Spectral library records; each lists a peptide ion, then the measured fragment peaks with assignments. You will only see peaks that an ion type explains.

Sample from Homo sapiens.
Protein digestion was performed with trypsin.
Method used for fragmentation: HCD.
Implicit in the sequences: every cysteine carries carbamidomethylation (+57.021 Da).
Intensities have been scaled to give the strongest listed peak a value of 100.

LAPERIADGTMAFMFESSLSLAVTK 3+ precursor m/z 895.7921
104.053   24 (Imm-M), 120.081   100 (Imm-F), 129.103   25 (y1-H2O), 130.086   9 (y1-NH3), 147.113   23 (y1)
157.133   15 (a2), 185.129   20 (b2), 248.161   35 (y2), 251.121   21 (int(FM-CO)), 272.161   8 (int(SLA))
277.118   16 (int(FE)), 279.116   15 (int(FM)), 347.228   15 (y3), 418.265   29 (y4), 569.294   15 (b11-H2O^2)
578.293   20 (b11^2), 613.813   40 (b12^2), 618.385   34 (y6), 687.344   21 (b13^2), 731.465   14 (y7)
818.493   21 (y8), 866.471   19 (b8), 905.530   50 (y9), 1024.536   17 (b10), 1034.572   56 (y10)
1155.568   8 (b11), 1181.640   54 (y11), 1226.624   49 (b12), 1312.666   18 (y12), 1373.684   22 (b13)
1459.731   9 (y13)
Match confidence: 99%

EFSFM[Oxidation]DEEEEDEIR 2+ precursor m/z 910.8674
120.081   94 (Imm-F), 175.119   73 (y1), 249.124   40 (a2), 259.108   47 (b2-H2O), 288.204   75 (y2)
346.140   42 (b3-H2O), 417.245   40 (y3), 532.272   37 (y4), 661.318   53 (y5), 755.280   14 (b6-H2O)
790.360   42 (y6), 901.393   15 (y7-H2O), 919.397   69 (y7), 1048.444   54 (y8), 1163.471   100 (y9)
1246.507   18 (y10-CH4SO), 1310.494   17 (y10)
Match confidence: 99%